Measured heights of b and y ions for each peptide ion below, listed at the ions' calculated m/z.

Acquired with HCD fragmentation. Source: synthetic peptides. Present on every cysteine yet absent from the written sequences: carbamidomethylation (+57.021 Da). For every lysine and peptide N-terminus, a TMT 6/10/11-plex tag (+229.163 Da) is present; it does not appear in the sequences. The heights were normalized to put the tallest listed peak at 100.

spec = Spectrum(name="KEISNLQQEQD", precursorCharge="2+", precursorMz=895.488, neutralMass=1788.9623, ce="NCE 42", peakList={
    134.045: (10, "y1"),
    262.103: (7, "y2"),
    515.818: (100, "b5 2+"),
    572.361: (26, "b6 2+"),
    587.428: (22, "b1"),
    636.390: (20, "b7 2+"),
    700.419: (3, "b8 2+"),
    716.471: (25, "b2"),
    829.555: (8, "b3"),
    916.587: (7, "b4"),
    1030.630: (30, "b5"),
    1143.714: (6, "b6"),
    1271.772: (3, "b7")
})

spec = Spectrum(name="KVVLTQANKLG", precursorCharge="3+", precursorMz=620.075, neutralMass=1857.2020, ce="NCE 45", peakList={
    294.218: (50, "b1 2+"),
    343.752: (84, "b2 2+"),
    393.286: (100, "b3 2+"),
    449.828: (39, "b4 2+"),
    500.352: (19, "b5 2+"),
    546.381: (16, "y3"),
    564.381: (18, "b6 2+"),
    587.428: (31, "b1"),
    599.900: (7, "b7 2+"),
    656.921: (7, "b8 2+"),
    660.424: (21, "y4"),
    686.497: (19, "b2"),
    731.461: (27, "y5"),
    785.565: (20, "b3"),
    859.520: (9, "y6"),
    898.649: (14, "b4"),
    960.568: (11, "y7"),
    999.697: (6, "b5"),
    1073.652: (5, "y8"),
    1127.755: (4, "b6"),
    1172.720: (4, "y9"),
    1271.788: (3, "y10")
})

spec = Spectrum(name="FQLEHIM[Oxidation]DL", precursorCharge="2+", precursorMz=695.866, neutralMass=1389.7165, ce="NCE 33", peakList={
    247.129: (3, "y2"),
    377.239: (2, "b1"),
    394.164: (19, "y3"),
    442.745: (100, "b5 2+"),
    499.287: (32, "b6 2+"),
    505.297: (8, "b2"),
    507.248: (5, "y4"),
    572.805: (34, "b7 2+"),
    618.381: (9, "b3"),
    630.318: (37, "b8 2+"),
    644.307: (6, "y5"),
    747.424: (49, "b4"),
    884.483: (37, "b5"),
    997.567: (12, "b6")
})

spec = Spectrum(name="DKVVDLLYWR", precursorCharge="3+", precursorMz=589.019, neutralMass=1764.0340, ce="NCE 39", peakList={
    175.119: (32, "y1"),
    345.197: (13, "b1"),
    351.731: (12, "b2 2+"),
    361.198: (5, "y2"),
    401.265: (16, "b3 2+"),
    450.800: (10, "b4 2+"),
    508.313: (100, "b5 2+"),
    524.262: (5, "y3"),
    564.855: (55, "b6 2+"),
    621.397: (50, "b7 2+"),
    637.346: (5, "y4"),
    702.929: (12, "b8 2+"),
    710.929: (15, "y9 2+"),
    750.430: (31, "y5"),
    795.968: (6, "b9 2+"),
    801.523: (1, "b3"),
    865.457: (6, "y6"),
    964.525: (5, "y7"),
    1015.619: (1, "b5"),
    1063.594: (3, "y8"),
    1128.703: (1, "b6"),
    1241.787: (1, "b7")
})

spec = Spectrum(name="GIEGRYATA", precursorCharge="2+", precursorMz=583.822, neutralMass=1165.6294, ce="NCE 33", peakList={
    191.103: (78, "y2"),
    262.140: (8, "y3"),
    287.192: (26, "b1"),
    371.724: (100, "b5 2+"),
    400.276: (36, "b2"),
    425.203: (3, "y4"),
    453.256: (19, "b6 2+"),
    488.774: (36, "b7 2+"),
    529.318: (94, "b3"),
    539.298: (72, "b8 2+"),
    581.304: (3, "y5"),
    586.340: (9, "b4"),
    638.326: (71, "y6"),
    742.441: (3, "b5"),
    767.368: (13, "y7"),
    880.452: (8, "y8")
})

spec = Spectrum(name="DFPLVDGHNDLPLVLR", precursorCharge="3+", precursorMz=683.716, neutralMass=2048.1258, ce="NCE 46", peakList={
    175.119: (38, "y1"),
    288.203: (9, "y2"),
    345.197: (74, "b1"),
    387.271: (6, "y3"),
    492.266: (100, "b2"),
    500.355: (4, "y4"),
    555.793: (2, "b8 2+"),
    589.318: (37, "b3"),
    597.408: (35, "y5"),
    612.814: (2, "b9 2+"),
    670.328: (8, "b10 2+"),
    702.402: (45, "b4"),
    710.492: (38, "y6"),
    801.471: (8, "b5"),
    825.519: (8, "y7"),
    916.498: (16, "b6"),
    939.562: (11, "y8"),
    973.519: (11, "b7"),
    1133.643: (3, "y10"),
    1248.670: (2, "y11")
})

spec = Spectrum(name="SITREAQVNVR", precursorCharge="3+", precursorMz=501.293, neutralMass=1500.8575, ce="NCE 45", peakList={
    175.119: (100, "y1"),
    274.187: (16, "y2"),
    317.202: (47, "b1"),
    344.221: (14, "b4 2+"),
    388.230: (26, "y3"),
    408.742: (12, "b5 2+"),
    430.286: (60, "b2"),
    444.261: (22, "b6 2+"),
    486.273: (8, "y8 2+"),
    487.299: (40, "y4"),
    508.290: (79, "b7 2+"),
    531.334: (25, "b3"),
    536.797: (4, "y9 2+"),
    557.825: (17, "b8 2+"),
    593.339: (9, "y10 2+"),
    614.846: (37, "b9 2+"),
    615.357: (50, "y5"),
    664.380: (8, "b10 2+"),
    686.394: (37, "y6"),
    815.437: (27, "y7"),
    887.515: (2, "b6"),
    971.538: (1, "y8"),
    1015.573: (5, "b7")
})

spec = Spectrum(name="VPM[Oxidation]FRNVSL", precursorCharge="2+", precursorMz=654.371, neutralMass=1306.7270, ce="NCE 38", peakList={
    132.102: (3, "y1"),
    219.134: (8, "y2"),
    329.239: (100, "b1"),
    426.291: (1, "b2"),
    438.752: (4, "b5 2+"),
    490.255: (2, "y8 2+"),
    495.773: (2, "b6 2+"),
    545.307: (1, "b7 2+"),
    573.327: (5, "b3"),
    588.346: (3, "y5"),
    588.823: (2, "b8 2+"),
    720.395: (2, "b4"),
    735.415: (4, "y6"),
    979.503: (10, "y8"),
    1089.608: (7, "b7")
})

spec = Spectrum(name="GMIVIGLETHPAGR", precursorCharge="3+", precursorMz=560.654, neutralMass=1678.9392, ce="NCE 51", peakList={
    175.119: (19, "y1"),
    200.619: (1, "y4 2+"),
    232.140: (5, "y2"),
    269.148: (1, "y5 2+"),
    287.192: (26, "b1"),
    303.178: (6, "y3"),
    400.230: (52, "y4"),
    418.232: (100, "b2"),
    531.316: (87, "b3"),
    537.289: (7, "y5"),
    630.385: (49, "b4"),
    638.337: (6, "y6"),
    743.469: (8, "b5"),
    767.379: (3, "y7"),
    800.490: (12, "b6"),
    937.485: (2, "y9")
})

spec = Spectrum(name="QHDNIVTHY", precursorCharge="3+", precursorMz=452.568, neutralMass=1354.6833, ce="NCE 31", peakList={
    182.081: (16, "y1"),
    248.147: (27, "b2 2+"),
    305.661: (61, "b3 2+"),
    319.140: (39, "y2"),
    358.229: (34, "b1"),
    362.682: (100, "b4 2+"),
    419.224: (55, "b5 2+"),
    420.188: (23, "y3"),
    468.759: (14, "b6 2+"),
    495.288: (18, "b2"),
    519.256: (25, "y4"),
    587.812: (3, "b8 2+"),
    610.315: (13, "b3"),
    632.340: (9, "y5"),
    724.358: (20, "b4"),
    746.383: (7, "y6"),
    837.442: (9, "b5"),
    861.410: (6, "y7"),
    936.510: (7, "b6"),
    1037.558: (5, "b7")
})

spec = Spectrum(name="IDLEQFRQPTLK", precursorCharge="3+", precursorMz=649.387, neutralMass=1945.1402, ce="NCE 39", peakList={
    343.254: (30, "b1"),
    344.234: (9, "y4 2+"),
    376.276: (68, "y1"),
    458.281: (95, "b2"),
    486.314: (9, "y6 2+"),
    489.360: (33, "y2"),
    559.848: (6, "y7 2+"),
    566.322: (49, "b7 2+"),
    571.365: (35, "b3"),
    590.407: (24, "y3"),
    623.877: (34, "y8 2+"),
    630.351: (15, "b8 2+"),
    678.877: (1, "b9 2+"),
    687.460: (100, "y4"),
    700.408: (57, "b4"),
    729.401: (9, "b10 2+"),
    744.940: (67, "y10 2+"),
    785.943: (7, "b11 2+"),
    802.454: (28, "y11 2+"),
    815.519: (13, "y5"),
    828.466: (41, "b5"),
    975.535: (11, "b6"),
    1118.688: (2, "y7"),
    1131.636: (4, "b7"),
    1259.695: (3, "b8")
})

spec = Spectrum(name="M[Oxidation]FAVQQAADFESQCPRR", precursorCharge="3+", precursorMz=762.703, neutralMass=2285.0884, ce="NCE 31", peakList={
    175.119: (15, "y1"),
    402.201: (23, "y6 2+"),
    540.256: (100, "y8 2+"),
    595.311: (8, "b3"),
    694.380: (15, "b4"),
    822.438: (8, "b5"),
    881.918: (8, "y15 2+"),
    955.452: (15, "y16 2+"),
    1056.496: (8, "b16 2+"),
    1207.598: (15, "b9")
})

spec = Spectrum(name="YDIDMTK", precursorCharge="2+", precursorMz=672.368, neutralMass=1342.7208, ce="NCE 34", peakList={
    376.276: (35, "y1"),
    393.234: (31, "b1"),
    477.323: (25, "y2"),
    508.260: (100, "b2"),
    608.364: (92, "y3"),
    621.345: (18, "b3"),
    723.391: (36, "y4"),
    736.371: (96, "b4"),
    836.475: (58, "y5"),
    867.412: (20, "b5"),
    951.502: (42, "y6"),
    968.460: (14, "b6")
})

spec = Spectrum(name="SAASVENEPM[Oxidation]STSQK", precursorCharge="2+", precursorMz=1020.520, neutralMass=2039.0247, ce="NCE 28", peakList={
    317.202: (25, "b1"),
    376.276: (38, "y1"),
    388.239: (25, "b2"),
    459.276: (50, "b3"),
    504.334: (25, "y2"),
    546.308: (38, "b4"),
    591.366: (25, "y3"),
    645.377: (50, "b5"),
    692.414: (12, "y4"),
    774.419: (50, "b6"),
    779.446: (12, "y5"),
    888.462: (25, "b7"),
    1017.505: (100, "b8"),
    1023.534: (75, "y7")
})